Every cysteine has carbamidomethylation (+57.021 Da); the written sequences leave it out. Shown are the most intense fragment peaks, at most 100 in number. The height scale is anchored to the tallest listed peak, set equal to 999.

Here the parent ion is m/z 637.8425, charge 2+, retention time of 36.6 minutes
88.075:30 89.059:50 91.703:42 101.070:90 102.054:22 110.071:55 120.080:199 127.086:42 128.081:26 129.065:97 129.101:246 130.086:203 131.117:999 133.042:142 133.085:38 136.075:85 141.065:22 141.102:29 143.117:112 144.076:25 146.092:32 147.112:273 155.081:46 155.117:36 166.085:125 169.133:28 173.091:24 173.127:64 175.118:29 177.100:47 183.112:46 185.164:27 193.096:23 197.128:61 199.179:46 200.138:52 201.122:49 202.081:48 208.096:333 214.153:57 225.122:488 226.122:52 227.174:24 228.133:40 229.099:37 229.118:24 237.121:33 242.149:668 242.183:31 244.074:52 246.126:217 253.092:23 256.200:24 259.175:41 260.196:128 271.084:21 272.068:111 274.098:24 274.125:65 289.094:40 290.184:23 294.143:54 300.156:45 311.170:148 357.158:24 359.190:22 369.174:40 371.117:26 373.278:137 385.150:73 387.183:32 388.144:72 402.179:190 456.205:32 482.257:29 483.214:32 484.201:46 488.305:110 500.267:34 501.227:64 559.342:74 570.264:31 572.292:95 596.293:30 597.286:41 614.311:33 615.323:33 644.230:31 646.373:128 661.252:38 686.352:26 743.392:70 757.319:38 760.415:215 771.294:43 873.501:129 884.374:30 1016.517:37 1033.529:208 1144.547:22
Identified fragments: 147.112 y1; 260.196 y2; 373.278 y3; 488.305 y4; 559.342 y5; 646.373 y6; 760.415 y7; 873.501 y8; 1033.529 y9; 242.149 b2; 402.179 b3; 129.101 y1-H2O; 130.086 y1-NH3; 242.183 y2-H2O; 743.392 y7-NH3; 572.292 y10-H2O^2; 225.122 b2-NH3; 385.150 b3-NH3; 214.153 a2; 300.156 int(ADL); 387.183 int(SADL); 388.144 int(NSAD); 101.070 imm. Q; 133.042 imm. C(cam)
Suggested sequence: LQCLNSADLLK - firm
Modifications: only the fixed ones
Elemental formula: C54H95N15O18S
Calculated mass: 1273.6700 Da
Precursor error: +0.3 ppm
Intensity explained: 45%
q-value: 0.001
Residues the ladder does not order: L1-Q2

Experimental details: Proteins were cut into peptides with trypsin. Fragmentation by HCD.